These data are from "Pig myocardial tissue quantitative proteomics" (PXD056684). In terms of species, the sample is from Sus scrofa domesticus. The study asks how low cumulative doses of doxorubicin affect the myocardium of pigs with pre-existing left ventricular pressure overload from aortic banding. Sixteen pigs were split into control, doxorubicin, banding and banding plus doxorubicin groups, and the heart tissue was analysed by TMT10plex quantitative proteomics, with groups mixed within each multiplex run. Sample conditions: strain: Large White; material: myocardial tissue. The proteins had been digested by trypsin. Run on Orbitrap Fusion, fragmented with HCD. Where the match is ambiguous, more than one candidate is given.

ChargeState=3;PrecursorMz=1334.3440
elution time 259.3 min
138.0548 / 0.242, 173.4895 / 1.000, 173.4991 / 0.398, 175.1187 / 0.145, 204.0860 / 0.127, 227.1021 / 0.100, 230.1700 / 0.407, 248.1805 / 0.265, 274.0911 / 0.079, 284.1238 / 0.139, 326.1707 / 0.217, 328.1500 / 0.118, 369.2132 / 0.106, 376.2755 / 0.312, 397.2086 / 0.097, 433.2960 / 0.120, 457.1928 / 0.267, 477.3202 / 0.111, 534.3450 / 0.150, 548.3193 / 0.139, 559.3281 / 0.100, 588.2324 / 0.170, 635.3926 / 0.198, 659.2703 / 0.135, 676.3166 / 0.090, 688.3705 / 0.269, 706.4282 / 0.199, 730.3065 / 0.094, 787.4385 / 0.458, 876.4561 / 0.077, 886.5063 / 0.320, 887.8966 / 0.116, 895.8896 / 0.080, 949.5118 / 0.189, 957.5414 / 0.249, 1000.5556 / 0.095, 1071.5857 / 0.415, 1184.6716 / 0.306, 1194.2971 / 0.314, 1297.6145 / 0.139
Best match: [+229.1629]-VTEEVVANIPEGLTPDLVQEAC[+57.0215]ESELNEATGTK[+229.1629]
Estimated confidence: fairly high
Alternative assignments: none close
Modified residues: a TMT 6/10/11-plex tag on the N-terminus, carbamidomethylation on C22 and a TMT 6/10/11-plex tag on K33
Chemical formula: C165[13C]8H284N40[15N]2O63S
Theoretical neutral mass: 4000.0240 Da
Precursor mass error: -3.5 ppm
Matched intensity: 50%
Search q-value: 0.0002
Source protein: Reticulon (RTN4, A0A8D1UIZ3)
Location: 545-577
Taxon: Sus scrofa
Observed mass: 4000.010 Da
Order taken from the database: V1-E3, P10-L26, N27-E28
Fragment ions: 230.1700 tag ion, 284.1238 PEG internal, 326.1707 PDL internal, 369.2132 GLTP internal, 376.2755 y1, 397.2086 IPEG internal, 477.3202 y2, 534.3450 y3, 559.3281 b3, 635.3926 y4, 688.3705 b4, 706.4282 y5, 787.4385 b5, 886.5063 b6, 949.5118 y7, 957.5414 b7, 1071.5857 b8, 1184.6716 b9